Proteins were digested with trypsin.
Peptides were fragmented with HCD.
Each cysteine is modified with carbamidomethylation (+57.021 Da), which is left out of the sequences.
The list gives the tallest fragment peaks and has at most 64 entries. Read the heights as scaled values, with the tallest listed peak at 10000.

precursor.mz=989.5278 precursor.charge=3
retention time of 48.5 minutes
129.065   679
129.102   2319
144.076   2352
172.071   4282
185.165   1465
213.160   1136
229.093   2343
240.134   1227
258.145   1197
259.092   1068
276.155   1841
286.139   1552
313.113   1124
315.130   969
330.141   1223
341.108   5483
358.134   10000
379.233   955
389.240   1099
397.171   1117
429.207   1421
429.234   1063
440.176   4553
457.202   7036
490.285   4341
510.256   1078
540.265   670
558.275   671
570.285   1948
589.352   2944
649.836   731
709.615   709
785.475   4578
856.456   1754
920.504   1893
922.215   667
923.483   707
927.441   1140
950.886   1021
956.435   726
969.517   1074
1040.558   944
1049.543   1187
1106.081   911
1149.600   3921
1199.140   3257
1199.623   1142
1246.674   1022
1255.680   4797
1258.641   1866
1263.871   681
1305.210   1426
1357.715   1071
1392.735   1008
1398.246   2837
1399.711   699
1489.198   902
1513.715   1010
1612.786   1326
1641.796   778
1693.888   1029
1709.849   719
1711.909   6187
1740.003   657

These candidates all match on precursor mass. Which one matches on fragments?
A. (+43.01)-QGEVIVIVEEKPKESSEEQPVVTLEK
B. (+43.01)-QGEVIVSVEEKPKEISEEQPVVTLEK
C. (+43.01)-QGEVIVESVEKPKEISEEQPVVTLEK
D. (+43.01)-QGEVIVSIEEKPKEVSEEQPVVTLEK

D, which is (+43.01)-QGEVIVSIEEKPKEVSEEQPVVTLEK. Matched b and y ions stand at 16 for A, 17 for B, 16 for C and 22 for D.

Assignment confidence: confident
What each peak is: 129.102 [y1-H2O+], 144.076 [a1+], 172.071 [b1+], 185.165 [internal VI-CO], 213.160 [internal VI], 229.093 [b2+], 258.145 [y2-H2O+], 259.092 [internal EE], 276.155 [y2+], 286.139 [internal GEV], 330.141 [a3+], 341.108 [b3-NH3+], 358.134 [b3+], 389.240 [y3+], 429.207 [a4+], 429.234 [internal VSIE], 440.176 [b4-NH3+], 457.202 [b4+], 490.285 [y4+], 570.285 [b5+], 589.352 [y5+], 785.475 [y7+], 856.456 [y15++], 920.504 [y16++], 1049.543 [y18++], 1106.081 [y19++], 1149.600 [y20++], 1199.140 [y21++], 1246.674 [y22-H2O++], 1255.680 [y22++], 1258.641 [y11+], 1305.210 [y23++], 1357.715 [y12+], 1398.246 [y25++], 1693.888 [y15-H2O+], 1711.909 [y15+]